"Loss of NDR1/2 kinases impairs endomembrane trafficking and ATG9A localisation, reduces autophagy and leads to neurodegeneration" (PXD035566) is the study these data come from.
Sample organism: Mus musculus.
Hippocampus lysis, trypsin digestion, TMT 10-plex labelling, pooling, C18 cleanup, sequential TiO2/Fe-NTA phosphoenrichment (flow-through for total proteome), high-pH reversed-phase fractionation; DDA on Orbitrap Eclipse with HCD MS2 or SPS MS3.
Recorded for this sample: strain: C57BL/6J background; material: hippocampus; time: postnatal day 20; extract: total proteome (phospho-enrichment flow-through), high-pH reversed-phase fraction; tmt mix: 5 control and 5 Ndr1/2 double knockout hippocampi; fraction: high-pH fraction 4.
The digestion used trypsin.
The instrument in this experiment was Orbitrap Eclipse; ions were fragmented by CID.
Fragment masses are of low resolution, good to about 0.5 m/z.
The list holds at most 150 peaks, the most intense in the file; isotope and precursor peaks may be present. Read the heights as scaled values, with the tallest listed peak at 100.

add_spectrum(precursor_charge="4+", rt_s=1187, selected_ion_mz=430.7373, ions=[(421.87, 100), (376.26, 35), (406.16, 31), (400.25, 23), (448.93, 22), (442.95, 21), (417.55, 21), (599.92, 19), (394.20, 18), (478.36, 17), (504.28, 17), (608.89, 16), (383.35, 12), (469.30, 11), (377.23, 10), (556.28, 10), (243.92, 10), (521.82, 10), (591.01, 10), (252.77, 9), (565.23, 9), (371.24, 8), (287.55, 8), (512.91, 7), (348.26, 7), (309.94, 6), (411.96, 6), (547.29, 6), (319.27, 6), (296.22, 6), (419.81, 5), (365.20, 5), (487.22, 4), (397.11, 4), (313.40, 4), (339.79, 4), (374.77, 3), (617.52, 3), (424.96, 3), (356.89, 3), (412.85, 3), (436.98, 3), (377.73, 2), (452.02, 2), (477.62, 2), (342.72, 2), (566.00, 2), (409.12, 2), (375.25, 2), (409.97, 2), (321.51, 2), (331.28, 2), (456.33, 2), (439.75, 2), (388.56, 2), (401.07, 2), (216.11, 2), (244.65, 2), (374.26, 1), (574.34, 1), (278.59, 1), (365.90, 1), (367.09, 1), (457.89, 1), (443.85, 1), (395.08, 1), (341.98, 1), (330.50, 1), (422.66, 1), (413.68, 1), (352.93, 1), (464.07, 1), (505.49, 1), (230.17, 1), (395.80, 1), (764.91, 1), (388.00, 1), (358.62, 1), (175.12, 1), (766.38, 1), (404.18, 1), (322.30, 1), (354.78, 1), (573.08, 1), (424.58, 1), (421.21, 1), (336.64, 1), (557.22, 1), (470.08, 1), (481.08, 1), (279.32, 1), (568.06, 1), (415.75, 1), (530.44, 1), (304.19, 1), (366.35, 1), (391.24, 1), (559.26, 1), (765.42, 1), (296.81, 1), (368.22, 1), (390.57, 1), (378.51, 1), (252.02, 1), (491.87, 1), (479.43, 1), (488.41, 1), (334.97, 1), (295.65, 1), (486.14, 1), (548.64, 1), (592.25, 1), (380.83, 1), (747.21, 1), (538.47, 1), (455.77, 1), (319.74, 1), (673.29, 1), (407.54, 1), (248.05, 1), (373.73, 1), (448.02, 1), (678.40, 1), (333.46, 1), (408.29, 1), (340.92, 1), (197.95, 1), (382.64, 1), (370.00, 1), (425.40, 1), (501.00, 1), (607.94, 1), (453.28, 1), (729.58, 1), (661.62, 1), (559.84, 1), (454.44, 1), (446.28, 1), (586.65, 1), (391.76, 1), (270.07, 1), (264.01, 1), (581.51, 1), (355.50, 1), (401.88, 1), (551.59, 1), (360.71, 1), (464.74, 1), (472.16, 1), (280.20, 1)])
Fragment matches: y1 (376.26), y3²⁺ (296.22), y4²⁺ (339.79), y5²⁺ (383.35), b7²⁺ (478.36), b8²⁺ (521.82), b9²⁺ (565.23), b11³⁺ (448.93), b7-H2O²⁺ (469.30), b9-H2O²⁺ (556.28), b2²⁺ or y2²⁺ (252.77), y10³⁺ or b10³⁺ (406.16), y2 or b2 (504.28), b10-H2O²⁺ or y10-H2O²⁺ (599.92), b10²⁺ or y10²⁺ (608.89), y1 iso1 (377.23)
Candidates, best first:
1) [TMT6plex]-HHGGHTVSSSQK[TMT6plex] 99%
Molecular formula: C67[13C]8H120N22[15N]2O22; Mass error: -1.0 ppm; Intensity explained: 38%; Bond coverage: 4 of 11; Stretches of unproven order: H1-V7, S10-Q11